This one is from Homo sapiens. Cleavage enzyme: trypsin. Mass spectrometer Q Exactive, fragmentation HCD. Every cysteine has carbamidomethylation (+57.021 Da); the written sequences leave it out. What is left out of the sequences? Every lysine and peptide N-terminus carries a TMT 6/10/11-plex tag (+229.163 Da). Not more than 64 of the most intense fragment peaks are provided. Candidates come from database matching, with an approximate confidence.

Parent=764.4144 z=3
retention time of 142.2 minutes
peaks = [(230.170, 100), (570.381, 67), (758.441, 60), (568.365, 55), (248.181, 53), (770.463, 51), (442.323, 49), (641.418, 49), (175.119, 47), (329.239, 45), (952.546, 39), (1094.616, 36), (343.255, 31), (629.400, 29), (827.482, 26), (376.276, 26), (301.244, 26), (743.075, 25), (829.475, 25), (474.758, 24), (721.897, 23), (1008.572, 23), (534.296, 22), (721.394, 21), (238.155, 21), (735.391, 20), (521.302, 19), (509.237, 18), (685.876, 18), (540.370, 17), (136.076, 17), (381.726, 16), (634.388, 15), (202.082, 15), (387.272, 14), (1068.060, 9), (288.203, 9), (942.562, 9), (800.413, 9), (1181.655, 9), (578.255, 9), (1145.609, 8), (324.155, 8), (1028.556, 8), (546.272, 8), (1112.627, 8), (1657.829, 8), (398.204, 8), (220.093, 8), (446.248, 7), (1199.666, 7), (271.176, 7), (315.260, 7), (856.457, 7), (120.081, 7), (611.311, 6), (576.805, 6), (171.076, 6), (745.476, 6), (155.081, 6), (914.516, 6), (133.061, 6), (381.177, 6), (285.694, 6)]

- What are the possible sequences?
  VIQAEGSNSSM[Oxidation]LAEIEVLR, good, 90%

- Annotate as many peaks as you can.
  y1: 175.12
cleaved tag: 230.17
y2-NH3: 271.18
y2: 288.20
a1: 301.24
b1: 329.24
y3: 387.27
b2: 442.32
b3: 570.38
y5: 629.40
b4: 641.42
parent-CH4SO³⁺: 743.08
y6: 758.44
b5: 770.46
b6: 827.48
y7: 829.48
b7: 914.52
y8: 942.56
b8: 1028.56
y10-CH4SO: 1112.63
y11-CH4SO: 1199.67
y16-CH4SO: 1657.83

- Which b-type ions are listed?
  b1, b2, b3, b4, b5, b6, b7 and b8.

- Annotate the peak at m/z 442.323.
  That's b2 at m/z 442.323, in other words the first 2 residues (VI), charge 1+.

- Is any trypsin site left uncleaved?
  None were missed.